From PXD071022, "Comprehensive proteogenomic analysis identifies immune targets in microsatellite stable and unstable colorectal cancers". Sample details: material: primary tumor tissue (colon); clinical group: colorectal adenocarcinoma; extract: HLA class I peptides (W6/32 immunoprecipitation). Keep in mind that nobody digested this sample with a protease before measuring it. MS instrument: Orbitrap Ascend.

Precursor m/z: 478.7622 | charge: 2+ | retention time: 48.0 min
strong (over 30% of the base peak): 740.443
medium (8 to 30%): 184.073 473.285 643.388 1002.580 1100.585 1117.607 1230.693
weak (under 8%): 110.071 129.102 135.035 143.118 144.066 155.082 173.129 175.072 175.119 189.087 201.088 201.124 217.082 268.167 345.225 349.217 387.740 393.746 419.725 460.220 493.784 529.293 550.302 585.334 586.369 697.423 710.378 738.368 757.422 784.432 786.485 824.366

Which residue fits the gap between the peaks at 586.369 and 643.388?
The peaks are 57.019 apart, matching glycine (G) with residue mass 57.021.

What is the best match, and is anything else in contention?
DTPGIQIGR (prob. 0.99)

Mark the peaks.
175.119 = y1; 345.225 = y3; 473.285 = y4; 586.369 = y5; 643.388 = y6; 740.443 = y7; 217.082 = b2; 189.087 = a2; 155.082 = internal PG; 268.167 = internal PGI